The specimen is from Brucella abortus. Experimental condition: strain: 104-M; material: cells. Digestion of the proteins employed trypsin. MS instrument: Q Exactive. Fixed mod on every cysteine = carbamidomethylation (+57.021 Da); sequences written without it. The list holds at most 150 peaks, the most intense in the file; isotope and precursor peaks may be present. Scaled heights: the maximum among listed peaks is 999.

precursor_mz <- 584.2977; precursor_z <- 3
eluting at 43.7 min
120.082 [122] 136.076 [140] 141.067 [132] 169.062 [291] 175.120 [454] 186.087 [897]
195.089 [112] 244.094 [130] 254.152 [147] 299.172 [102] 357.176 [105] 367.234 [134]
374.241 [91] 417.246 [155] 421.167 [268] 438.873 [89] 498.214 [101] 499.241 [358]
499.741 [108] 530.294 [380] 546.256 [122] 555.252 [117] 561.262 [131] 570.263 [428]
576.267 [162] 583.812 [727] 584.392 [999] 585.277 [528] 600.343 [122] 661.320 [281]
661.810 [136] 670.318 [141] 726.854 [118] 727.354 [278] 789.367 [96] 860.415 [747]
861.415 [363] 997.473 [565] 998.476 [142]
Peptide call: ANLLENVHAQEDIER
Conf.: 99%
Modifications: none | Chemical formula: C73H119N23O27 | Monoisotopic mass: 1749.8646 Da | Error: +3.8 ppm | Matched intensity: 49% | From protein: Heat-inducible transcription repressor HrcA (hrcA, Q57FK4) | Protein positions: 270-284 | Species: Brucella abortus | Measured neutral mass: 1749.871 Da
Ion assignments:
| m/z | ion |
|---|---|
| 186.087 | b2 |
| 860.415 | y7 |
| 997.473 | y8 |
| 175.120 | y1 |
| 861.415 | y7 M+1 |
| 499.241 | y8 2+ |
| 169.062 | b2-NH3 |
| 661.320 | y5 |
| 417.246 | y3 |
| 998.476 | y8 M+1 |
| 670.318 | y11 2+ |
| 661.810 | y11-NH3 2+ |
| 244.094 | EN internal |
| 726.854 | y12 2+ |
| 499.741 | y8 2+ M+1 |
| 357.176 | LEN internal |
| 299.172 | b3 |
| 789.367 | y6 |